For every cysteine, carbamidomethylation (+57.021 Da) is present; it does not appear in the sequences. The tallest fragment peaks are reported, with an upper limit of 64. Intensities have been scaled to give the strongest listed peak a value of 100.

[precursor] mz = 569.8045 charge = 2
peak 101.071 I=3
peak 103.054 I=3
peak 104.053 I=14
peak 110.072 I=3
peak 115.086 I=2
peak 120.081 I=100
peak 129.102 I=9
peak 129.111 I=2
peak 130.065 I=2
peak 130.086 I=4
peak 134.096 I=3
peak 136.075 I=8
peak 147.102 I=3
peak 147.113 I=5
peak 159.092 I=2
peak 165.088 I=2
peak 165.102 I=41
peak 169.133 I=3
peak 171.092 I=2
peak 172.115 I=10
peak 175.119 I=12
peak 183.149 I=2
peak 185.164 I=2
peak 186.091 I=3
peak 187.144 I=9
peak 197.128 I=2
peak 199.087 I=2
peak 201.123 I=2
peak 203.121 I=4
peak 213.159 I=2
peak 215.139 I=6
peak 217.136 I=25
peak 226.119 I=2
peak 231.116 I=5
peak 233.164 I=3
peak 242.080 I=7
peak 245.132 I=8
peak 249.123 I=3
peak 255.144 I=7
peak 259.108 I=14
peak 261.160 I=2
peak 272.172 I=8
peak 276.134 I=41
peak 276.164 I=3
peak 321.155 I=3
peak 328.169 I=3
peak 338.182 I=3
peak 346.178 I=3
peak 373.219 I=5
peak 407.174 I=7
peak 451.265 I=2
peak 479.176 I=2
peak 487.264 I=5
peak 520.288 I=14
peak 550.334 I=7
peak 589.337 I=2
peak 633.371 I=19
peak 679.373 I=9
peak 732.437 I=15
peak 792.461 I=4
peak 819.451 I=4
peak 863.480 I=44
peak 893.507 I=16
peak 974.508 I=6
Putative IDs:
1. FQMVLFTPR (0.99)
PTMs: none
Molecular formula: C54H83N13O12S
Calculated monoisotopic mass: 1137.6005 Da
Mass error: -5.3 ppm
Explained intensity: 60%
Bonds covered: 7 of 8
Measured neutral mass: 1137.594 Da
Peaks accounted for:
ion	m/z
immonium Q	101.071
immonium M	104.053
immonium F	120.081
y1	175.119
internal VL-CO	185.164
internal MV-CO	203.121
internal VL	213.159
internal MV	231.116
internal LF-CO	233.164
internal FT	249.123
y2-NH3	255.144
b2-NH3	259.108
internal LF	261.160
y2	272.172
b2	276.134
internal FTP	346.178
y3	373.219
b3	407.174
y8-H2O++	487.264
y4	520.288
y5	633.371
y6	732.437
y7	863.480
y8-NH3	974.508

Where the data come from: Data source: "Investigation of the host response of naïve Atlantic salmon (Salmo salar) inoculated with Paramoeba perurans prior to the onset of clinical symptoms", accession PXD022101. This one is from Salmo salar. Proteolysis: trypsin. Fragmentation by HCD; spectra measured on Q Exactive.